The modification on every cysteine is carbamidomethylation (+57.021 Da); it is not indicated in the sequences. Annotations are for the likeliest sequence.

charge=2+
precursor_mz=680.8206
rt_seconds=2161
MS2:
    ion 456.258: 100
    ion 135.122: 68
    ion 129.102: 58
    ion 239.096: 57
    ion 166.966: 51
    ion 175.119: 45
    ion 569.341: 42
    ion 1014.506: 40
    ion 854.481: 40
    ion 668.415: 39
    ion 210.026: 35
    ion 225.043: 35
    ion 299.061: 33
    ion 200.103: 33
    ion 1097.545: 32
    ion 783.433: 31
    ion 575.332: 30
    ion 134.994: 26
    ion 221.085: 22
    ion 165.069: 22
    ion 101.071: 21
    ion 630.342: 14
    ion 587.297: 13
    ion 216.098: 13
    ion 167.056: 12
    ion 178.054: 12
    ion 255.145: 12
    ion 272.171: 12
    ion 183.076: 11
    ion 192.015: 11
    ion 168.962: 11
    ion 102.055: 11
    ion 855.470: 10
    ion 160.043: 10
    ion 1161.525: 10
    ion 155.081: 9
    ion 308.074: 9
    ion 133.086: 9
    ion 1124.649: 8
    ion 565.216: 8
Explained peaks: 101.071 imm Q, 175.119 y1, 183.076 b2-NH3, 200.103 b2, 255.145 y2-NH3, 272.171 y2, 456.258 y4, 569.341 y5, 668.415 y6, 783.433 y7, 854.481 y8, 1014.506 y9, 1097.545 y10-CH4SO, 1161.525 y10
Likeliest peptide: AQM[Oxidation]CADVLPSPR
Confidence: near certain, 99%
Other possibilities: none in contention
PTMs: oxidation on M3
Calculated mass: 1359.6275 Da
Precursor mass error: -0.6 ppm
Intensity explained: 44%
Backbone bonds with an ion: 9 of 11
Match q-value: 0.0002
Measured neutral mass: 1359.627 Da
Order not fixed by the main ion series: A1-Q2, P9-S10

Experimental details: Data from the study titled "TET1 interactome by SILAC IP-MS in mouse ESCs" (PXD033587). The sample was taken from Mus musculus. The study asks whether TET1 has catalytic activity-independent functions at bivalent genes in mouse embryonic stem cells by mapping its protein interactome. FLAG-tagged TET1 immunoprecipitates were compared with empty-vector immunoprecipitates by SILAC, in two label-swapped biological replicates. Experimental condition: material: embryonic stem cells; silac mix: Tet1 FLAG IP (light) vs empty vector IP (heavy). Proteins were subjected to digestion with trypsin. Instrument used: LTQ Orbitrap Velos. Fragmentation used: HCD.